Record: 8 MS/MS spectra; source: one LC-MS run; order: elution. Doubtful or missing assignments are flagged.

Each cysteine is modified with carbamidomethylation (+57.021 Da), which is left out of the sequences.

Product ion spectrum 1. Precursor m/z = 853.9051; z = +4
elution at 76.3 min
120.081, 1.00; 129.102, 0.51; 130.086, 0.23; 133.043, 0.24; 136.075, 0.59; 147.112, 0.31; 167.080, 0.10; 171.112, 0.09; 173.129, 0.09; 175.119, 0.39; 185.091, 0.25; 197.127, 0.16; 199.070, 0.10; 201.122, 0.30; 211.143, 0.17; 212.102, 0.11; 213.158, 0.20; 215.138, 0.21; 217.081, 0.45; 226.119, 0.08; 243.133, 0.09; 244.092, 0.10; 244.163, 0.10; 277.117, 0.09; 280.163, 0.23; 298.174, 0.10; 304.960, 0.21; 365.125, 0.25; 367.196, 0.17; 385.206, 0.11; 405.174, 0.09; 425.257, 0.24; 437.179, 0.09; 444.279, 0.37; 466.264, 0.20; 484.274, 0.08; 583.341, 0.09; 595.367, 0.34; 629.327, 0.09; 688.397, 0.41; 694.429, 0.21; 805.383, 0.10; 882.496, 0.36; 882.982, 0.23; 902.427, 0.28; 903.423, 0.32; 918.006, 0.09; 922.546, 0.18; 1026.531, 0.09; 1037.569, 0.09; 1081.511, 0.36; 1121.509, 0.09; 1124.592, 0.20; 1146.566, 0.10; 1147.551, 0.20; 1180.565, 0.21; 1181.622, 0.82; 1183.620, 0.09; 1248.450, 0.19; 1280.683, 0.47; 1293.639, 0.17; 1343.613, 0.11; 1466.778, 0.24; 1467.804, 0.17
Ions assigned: y1+ (175.119); y3+ (425.257); y5+ (595.367); y6+ (694.429); y8+ (922.546); y9+ (1037.569); y10+ (1124.592); y11+ (1181.622); y12+ (1280.683); y14+ (1466.778); y17++ (882.496); y18++ (918.006); b4++ (212.102); b11+ (1248.450); a2+ (171.112); internal PSL-H2O (280.163); internal PSL (298.174); internal PSLS (385.206); internal PSLSV (484.274); internal PSLSVV (583.341); Imm-C(cam) (133.043)
Best candidate: TPSHCSCTTSELSEAPSLSVVGSDLDVGILHR selected as M+1 (prob. 90%)

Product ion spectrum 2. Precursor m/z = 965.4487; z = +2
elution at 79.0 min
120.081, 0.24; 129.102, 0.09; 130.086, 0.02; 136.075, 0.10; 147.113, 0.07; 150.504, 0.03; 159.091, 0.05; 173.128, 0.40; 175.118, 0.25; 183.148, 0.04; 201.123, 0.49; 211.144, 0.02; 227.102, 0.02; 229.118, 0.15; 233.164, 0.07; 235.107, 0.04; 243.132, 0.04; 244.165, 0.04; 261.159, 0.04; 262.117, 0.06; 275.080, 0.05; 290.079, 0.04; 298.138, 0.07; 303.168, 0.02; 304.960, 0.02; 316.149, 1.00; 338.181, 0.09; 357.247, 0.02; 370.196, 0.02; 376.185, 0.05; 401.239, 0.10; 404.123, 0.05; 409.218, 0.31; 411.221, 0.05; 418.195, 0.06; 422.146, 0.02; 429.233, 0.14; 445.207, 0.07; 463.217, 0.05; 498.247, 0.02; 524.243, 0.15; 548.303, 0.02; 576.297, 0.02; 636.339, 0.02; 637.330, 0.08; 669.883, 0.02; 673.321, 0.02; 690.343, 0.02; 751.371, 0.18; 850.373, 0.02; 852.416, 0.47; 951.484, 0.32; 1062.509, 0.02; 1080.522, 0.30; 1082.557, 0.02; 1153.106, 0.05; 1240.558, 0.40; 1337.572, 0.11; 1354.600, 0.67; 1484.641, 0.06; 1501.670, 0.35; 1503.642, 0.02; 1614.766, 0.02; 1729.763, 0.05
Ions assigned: y1+ (175.118); y2+ (338.181); y3+ (409.218); y4+ (524.243); y5+ (637.330); y6+ (751.371); y7+ (852.416); y8+ (951.484); y9+ (1080.522); y10+ (1240.558); y11+ (1354.600); y12+ (1501.670); y13+ (1614.766); y14+ (1729.763); b2+ (201.123); b3+ (316.149); b4+ (429.233); b5+ (576.297); b6+ (690.343); b7+ (850.373); y9-H2O+ (1062.509); y11-NH3+ (1337.572); y12-NH3+ (1484.641); b3-H2O+ (298.138); b4-H2O+ (411.221); b6-NH3+ (673.321); a2+ (173.128); a4+ (401.239); a5+ (548.303); internal LD (229.118); internal LF-CO (233.164); internal AY (235.107); internal LF (261.159); internal FN (262.117); internal NC (275.080); internal CE (290.079); internal DLF (376.185); internal NCE (404.123); internal FNC (422.146); internal LN[Deamidated]AY (463.217); Imm-F (120.081); Imm-Y (136.075)
Best candidate: SLDLFNCEVTNLN[Deamidated]AYR (prob. 99%)

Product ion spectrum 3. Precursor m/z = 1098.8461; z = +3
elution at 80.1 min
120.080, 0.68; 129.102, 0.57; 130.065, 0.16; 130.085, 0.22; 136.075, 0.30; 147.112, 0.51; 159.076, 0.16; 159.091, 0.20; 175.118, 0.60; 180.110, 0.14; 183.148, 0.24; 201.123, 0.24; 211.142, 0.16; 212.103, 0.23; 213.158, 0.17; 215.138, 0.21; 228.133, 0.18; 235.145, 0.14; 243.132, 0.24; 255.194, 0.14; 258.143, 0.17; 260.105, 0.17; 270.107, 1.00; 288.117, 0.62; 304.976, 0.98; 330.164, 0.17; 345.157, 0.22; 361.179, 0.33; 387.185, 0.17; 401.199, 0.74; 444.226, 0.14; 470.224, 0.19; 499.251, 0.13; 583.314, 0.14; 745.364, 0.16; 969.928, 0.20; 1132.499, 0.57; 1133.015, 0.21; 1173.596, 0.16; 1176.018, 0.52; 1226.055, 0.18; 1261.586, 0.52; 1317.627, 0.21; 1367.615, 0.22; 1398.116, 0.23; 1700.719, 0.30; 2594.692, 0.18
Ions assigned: y1+ (175.118); y3+ (361.179); y11+ (1367.615); y14+ (1700.719); y16++ (969.928); y19++ (1132.499); y20++ (1176.018); y23++ (1317.627); b2+ (159.076); b3+ (288.117); b4+ (401.199); b3-H2O+ (270.107); b23-H2O++ (1261.586); internal PL-CO (183.148); internal PL (211.142); internal IV (213.158); internal EI-CO (215.138); internal EI (243.132); internal AVS (258.143); internal VC (260.105); internal SEI (330.164); internal CLA (345.157); internal VCLA (444.226); Imm-F (120.080); Imm-Y (136.075)
Best candidate: ASEIVCLAVSPLDTHGFEHTFEVYTEGER selected as M+1 (prob. 90%)

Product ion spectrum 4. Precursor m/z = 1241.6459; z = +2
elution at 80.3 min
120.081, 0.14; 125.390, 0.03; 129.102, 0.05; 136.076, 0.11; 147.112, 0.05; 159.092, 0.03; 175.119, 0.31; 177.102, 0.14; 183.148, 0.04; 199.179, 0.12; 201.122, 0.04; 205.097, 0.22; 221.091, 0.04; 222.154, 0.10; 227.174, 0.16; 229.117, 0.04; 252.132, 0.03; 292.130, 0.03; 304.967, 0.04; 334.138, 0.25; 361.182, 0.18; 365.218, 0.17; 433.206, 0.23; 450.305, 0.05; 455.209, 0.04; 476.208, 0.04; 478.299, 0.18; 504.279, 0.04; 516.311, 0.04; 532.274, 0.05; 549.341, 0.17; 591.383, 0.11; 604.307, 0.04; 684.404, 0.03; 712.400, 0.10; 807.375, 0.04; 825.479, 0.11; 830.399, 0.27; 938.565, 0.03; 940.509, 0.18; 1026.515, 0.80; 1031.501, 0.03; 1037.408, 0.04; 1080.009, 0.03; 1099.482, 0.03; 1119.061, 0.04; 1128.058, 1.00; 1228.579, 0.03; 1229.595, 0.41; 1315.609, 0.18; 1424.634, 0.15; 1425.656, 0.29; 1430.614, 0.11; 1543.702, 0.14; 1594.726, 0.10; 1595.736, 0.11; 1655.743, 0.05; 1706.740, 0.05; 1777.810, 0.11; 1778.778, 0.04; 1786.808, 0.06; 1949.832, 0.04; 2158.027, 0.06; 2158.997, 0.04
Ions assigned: y1+ (175.119); y3+ (361.182); y4+ (476.208); y5+ (604.307); y7+ (830.399); y9+ (1026.515); y11+ (1228.579); y12+ (1315.609); y13+ (1430.614); y14+ (1543.702); y16+ (1777.810); y20+ (2158.027); y21++ (1128.058); b2+ (227.174); b5+ (478.299); b6+ (591.383); b9+ (938.565); y21-H2O++ (1119.061); a2+ (199.179); a5+ (450.305); internal LD-CO (201.122); internal LD (229.117); internal PPG (252.132); internal LPPG (365.218); internal PPGLLA (549.341); Imm-Y (136.076)
Best candidate: ILPPGLLAYLDSSDPVPEKDADR selected as M+1 (prob. 99%)

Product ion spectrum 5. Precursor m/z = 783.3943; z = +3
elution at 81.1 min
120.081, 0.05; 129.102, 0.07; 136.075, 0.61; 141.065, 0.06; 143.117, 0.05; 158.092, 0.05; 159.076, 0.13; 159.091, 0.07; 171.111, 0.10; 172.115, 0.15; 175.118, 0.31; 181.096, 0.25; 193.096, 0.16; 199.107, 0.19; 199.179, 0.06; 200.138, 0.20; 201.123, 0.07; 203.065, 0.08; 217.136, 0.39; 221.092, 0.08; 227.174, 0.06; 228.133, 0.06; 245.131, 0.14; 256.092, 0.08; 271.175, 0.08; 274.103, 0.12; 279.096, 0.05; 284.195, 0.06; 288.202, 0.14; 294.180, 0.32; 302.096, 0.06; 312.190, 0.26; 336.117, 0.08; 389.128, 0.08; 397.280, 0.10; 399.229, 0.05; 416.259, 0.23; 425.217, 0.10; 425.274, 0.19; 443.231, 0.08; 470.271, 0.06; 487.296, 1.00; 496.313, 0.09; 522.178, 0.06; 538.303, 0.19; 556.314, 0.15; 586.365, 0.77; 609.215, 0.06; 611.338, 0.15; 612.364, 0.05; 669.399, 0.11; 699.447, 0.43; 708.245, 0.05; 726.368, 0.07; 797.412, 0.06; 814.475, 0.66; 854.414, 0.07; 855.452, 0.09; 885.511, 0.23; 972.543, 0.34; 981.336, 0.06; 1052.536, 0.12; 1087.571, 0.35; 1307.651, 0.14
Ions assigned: y1+ (175.118); y2+ (288.202); y3+ (416.259); y4+ (487.296); y5+ (586.365); y6+ (699.447); y7+ (814.475); y8+ (885.511); y9+ (972.543); y10+ (1087.571); y12+ (1307.651); y20++ (1052.536); b2+ (245.131); b4+ (443.231); b5+ (556.314); b6+ (669.399); y1-NH3+ (158.092); y2-NH3+ (271.175); y3-NH3+ (399.229); y4-NH3+ (470.271); b4-H2O+ (425.217); b5-H2O+ (538.303); a2+ (217.136); internal SA-H2O (141.065); internal VA-CO (143.117); internal SA (159.076); internal VA (171.111); internal PT-H2O (181.096); internal GY-CO (193.096); internal PT (199.107); internal II-CO (199.179); internal DS (203.065); internal GY (221.092); internal II (227.174); internal DSA-H2O (256.092); internal DSA (274.103); internal YD (279.096); internal LVA (284.195); internal LPT-H2O (294.180); internal ADN[Deamidated] (302.096); internal LPT (312.190); internal GYD (336.117); internal DSAD (389.128); internal LPTI (425.274); internal PTIIA (496.313); internal PTIIAD (611.338); Imm-Y (136.075)
Best candidate: MLPTIIADN[Deamidated]AGYDSADLVAQLR (prob. 95%)

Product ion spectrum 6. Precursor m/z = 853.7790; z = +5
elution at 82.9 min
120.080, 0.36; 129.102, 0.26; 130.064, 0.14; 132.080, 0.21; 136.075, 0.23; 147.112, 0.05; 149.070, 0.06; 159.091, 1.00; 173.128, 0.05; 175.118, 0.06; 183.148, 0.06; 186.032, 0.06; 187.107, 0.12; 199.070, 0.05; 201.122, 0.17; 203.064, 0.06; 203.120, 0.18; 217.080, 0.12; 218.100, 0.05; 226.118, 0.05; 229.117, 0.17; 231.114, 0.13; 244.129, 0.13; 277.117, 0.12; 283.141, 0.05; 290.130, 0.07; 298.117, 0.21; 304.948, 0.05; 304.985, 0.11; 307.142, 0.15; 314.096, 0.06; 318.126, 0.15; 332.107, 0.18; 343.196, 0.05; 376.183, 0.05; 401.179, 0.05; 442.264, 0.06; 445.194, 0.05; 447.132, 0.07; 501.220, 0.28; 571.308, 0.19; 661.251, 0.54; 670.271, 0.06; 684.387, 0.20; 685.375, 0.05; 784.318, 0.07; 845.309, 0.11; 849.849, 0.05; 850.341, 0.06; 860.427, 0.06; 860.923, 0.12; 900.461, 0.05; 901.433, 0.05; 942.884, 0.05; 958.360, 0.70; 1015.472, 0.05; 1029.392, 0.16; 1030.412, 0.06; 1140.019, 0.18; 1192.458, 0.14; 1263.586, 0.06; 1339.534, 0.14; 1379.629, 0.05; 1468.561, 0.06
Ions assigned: y1+ (147.112); y2+ (307.142); y4+ (501.220); y5+ (661.251); b2+ (244.129); b3+ (343.196); b4+ (442.264); b5+ (571.308); b6+ (684.387); b8+ (900.461); b9+ (1015.472); b11+ (1263.586); b15++ (860.427); b20++ (1140.019); y1-H2O+ (129.102); b2-H2O+ (226.118); internal TD-H2O (199.070); internal VE-CO (201.122); internal DS (203.064); internal TD (217.080); internal VE (229.117); internal EF (277.117); internal TDD-H2O (314.096); internal TDD (332.107); internal VEF (376.183); internal DVW (401.179); internal DSED (447.132); Imm-F (120.080); Imm-Y (136.075); Imm-W (159.091); b15++ M+1 (860.923)
Best candidate: KDVVELTDDTFDKNVLDSEDVWM[Oxidation]VEFYAPWCGHCK selected as M+1 (prob. 80%); alternatively KDVVELTDDTFDKN[Deamidated]VLDSEDVWM[Oxidation]VEFYAPWCGHCK (prob. 10%)
Deamidation and a 13C precursor both add about 1 Da.

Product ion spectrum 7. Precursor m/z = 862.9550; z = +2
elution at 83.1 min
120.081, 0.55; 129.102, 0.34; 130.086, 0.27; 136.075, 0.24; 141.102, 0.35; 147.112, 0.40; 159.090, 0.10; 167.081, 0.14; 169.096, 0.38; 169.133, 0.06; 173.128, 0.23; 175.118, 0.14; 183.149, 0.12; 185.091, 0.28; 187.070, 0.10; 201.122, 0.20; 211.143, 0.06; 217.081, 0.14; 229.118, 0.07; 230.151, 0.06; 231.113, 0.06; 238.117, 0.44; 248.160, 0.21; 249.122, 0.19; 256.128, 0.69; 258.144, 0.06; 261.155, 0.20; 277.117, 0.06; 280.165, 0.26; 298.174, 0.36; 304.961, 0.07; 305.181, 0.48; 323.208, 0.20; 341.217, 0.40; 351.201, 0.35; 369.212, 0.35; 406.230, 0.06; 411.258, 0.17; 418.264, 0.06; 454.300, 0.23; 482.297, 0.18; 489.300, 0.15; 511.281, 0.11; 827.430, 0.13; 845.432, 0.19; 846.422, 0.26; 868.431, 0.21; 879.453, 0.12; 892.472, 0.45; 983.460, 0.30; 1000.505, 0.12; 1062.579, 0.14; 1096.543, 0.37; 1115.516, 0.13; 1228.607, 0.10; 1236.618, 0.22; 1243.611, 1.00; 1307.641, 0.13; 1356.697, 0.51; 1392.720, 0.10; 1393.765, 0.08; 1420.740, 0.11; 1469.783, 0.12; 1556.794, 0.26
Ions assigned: y1+ (147.112); y2+ (248.160); y3+ (305.181); y4+ (418.264); y5+ (489.300); y8+ (868.431); y9+ (983.460); y10+ (1096.543); y11+ (1243.611); y12+ (1356.697); y13+ (1469.783); y14+ (1556.794); y15++ (827.430); b2+ (169.096); b3+ (256.128); b4+ (369.212); b5+ (482.297); b11+ (1236.618); b12+ (1307.641); b13+ (1420.740); y1-H2O+ (129.102); y1-NH3+ (130.086); y2-H2O+ (230.151); b3-H2O+ (238.117); b4-H2O+ (351.201); a2+ (141.102); a4+ (341.217); a5+ (454.300); internal PS-H2O (167.081); internal SI-CO (173.128); internal PS (185.091); internal DA (187.070); internal SI (201.122); internal ID (229.118); internal PSI-H2O (280.165); internal PSI (298.174); internal PSII (411.258); Imm-F (120.081)
Best candidate: APSIIFIDELDAIGTK and a sodium ion in place of a proton (+21.982 Da), position not fixed by the fragments (prob. 90%)

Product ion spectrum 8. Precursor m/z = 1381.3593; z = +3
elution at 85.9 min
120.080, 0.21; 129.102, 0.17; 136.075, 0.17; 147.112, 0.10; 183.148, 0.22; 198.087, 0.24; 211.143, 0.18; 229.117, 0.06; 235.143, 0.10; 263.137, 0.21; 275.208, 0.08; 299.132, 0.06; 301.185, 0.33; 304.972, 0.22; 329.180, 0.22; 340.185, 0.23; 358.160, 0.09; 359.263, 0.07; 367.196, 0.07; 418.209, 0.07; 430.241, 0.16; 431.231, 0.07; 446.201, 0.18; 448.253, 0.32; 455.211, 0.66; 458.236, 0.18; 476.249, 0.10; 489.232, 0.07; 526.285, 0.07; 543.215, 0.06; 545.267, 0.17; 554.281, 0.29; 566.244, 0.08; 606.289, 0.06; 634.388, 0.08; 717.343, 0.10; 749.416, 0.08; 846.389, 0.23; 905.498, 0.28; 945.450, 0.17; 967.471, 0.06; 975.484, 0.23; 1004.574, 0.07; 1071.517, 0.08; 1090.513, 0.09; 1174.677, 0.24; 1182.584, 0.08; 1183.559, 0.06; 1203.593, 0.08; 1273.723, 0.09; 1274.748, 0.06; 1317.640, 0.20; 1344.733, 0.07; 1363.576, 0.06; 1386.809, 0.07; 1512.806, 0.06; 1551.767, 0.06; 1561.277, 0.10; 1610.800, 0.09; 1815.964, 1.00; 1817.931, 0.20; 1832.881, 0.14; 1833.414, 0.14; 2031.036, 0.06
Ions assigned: y1+ (147.112); y2+ (275.208); y8+ (975.484); y9+ (1090.513); y10+ (1203.593); y33++ (1832.881); b4+ (329.180); b5+ (476.249); y1-H2O+ (129.102); y13-NH3+ (1512.806); y28-H2O++ (1551.767); b3-H2O+ (198.087); b5-H2O+ (458.236); a4+ (301.185); a5+ (448.253); Imm-F (120.080)
Best candidate: GTGLFPSNFVTTDLSTEVETATVDKLNVIDDDVEEIKK selected as M+2 (prob. 30%); alternatively GTGLFPSNFVTTDLSTEVETATVDKLN[Deamidated]VIDDDVEEIKK selected as M+1 (prob. 30%)
Deamidation and a 13C precursor both add about 1 Da.

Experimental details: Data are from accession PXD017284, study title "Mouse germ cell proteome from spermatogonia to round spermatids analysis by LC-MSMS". Taxonomy: Mus musculus. Lysis in urea/thiourea/SDS buffer, DTT reduction, IAM alkylation, trypsin digestion; high-pH reversed-phase fractionation into five fractions; Ultimate 3000 nanoLC with Q Exactive HF data-dependent MS/MS. The sample: material: male germ cells; fraction: fraction 2. The digest was prepared with trypsin. MS instrument: Q Exactive HF | fragmentation: HCD.